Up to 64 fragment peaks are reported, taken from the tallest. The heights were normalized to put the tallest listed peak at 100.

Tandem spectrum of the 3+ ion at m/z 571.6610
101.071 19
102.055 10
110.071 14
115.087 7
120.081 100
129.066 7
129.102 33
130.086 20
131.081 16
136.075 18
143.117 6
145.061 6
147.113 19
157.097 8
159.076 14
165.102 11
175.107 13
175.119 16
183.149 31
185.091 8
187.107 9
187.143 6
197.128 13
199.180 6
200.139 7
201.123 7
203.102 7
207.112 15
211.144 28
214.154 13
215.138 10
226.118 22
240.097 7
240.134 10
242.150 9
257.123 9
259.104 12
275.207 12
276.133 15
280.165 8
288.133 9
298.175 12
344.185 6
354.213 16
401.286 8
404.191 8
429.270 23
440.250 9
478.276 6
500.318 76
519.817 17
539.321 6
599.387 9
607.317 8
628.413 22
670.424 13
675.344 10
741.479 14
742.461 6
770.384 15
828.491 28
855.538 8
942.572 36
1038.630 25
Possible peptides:
* ASFQQLPLSAAVPQKK, probability 99%
Modifications: none
Elemental formula: C78H129N21O22
Calculated monoisotopic mass: 1711.9621 Da
Error: -0.5 ppm
Intensity explained: 49%
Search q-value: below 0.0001
Protein match: Transient receptor potential cation channel protein painless (pain, Q9W0Y6)
Position in protein: 825-840
Observed mass: 1711.961 Da
Order not fixed by the main ion series: A1-S2, F3-L6, P7-L8, S9-A10, P13-Q14
Explained peaks: y1 147.113; y2 275.207; y4 500.318; y5 599.387; y6 670.424; y8 828.491; y10 1038.630; y10²⁺ 519.817; b2 159.076; b6 675.344; y1-H2O 129.102; y1-NH3 130.086; y4-NH3²⁺ 242.150; b3-H2O 288.133; a2 131.081; internal PLS-H2O 280.165; internal PLS 298.175; internal PQK 354.213; internal FQQ 404.191; internal PLSAA 440.250; internal PLSAAV 539.321; imm Q 101.071; imm F 120.081

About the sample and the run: The sample was prepared from Drosophila melanogaster. Digestion of the proteins employed trypsin. Acquisition: HCD on Q Exactive.